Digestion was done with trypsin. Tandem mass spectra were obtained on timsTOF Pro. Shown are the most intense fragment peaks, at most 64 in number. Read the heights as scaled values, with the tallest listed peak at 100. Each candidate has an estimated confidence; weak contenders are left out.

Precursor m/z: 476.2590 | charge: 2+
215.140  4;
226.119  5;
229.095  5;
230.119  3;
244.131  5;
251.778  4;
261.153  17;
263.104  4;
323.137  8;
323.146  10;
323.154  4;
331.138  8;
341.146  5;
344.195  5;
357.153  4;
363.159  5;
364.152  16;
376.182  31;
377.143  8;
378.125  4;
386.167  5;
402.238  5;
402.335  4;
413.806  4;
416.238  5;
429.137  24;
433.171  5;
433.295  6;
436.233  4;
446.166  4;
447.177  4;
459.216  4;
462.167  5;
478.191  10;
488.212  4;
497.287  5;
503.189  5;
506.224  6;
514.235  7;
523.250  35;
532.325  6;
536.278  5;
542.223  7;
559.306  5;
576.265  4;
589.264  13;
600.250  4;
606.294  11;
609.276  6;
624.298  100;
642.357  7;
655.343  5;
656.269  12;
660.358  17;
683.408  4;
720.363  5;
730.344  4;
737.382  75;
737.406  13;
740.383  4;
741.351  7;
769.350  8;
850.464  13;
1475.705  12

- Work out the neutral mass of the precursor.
  First m/z − 1.00728, then × 2: 950.503 Da.

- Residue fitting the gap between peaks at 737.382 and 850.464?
  The gap amounts to 113.082; the matching residue is leucine or isoleucine (L/I) at residue mass 113.084.

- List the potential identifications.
  #1 TLITFDNK (prob. 99%)

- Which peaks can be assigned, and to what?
  261.153 is y2 | 376.182 is y3 | 523.250 is y4 | 624.298 is y5 | 737.382 is y6 | 850.464 is y7 | 215.140 is b2 | 244.131 is y2-NH3 | 506.224 is y4-NH3 | 263.104 is FD internal | 364.152 is TFD internal | 377.143 is FDN internal | 478.191 is TFDN internal

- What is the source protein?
  Probable N-acetylglucosaminyl-phosphatidylinositol de-N-acetylase (gpi12, Q9HDW9), residues 134 to 141.

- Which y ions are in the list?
  y2, y3, y4, y5, y6 and y7.

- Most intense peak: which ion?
  m/z 624.298 is assigned as y5, that is, the last 5 residues (TFDNK), charge 1+.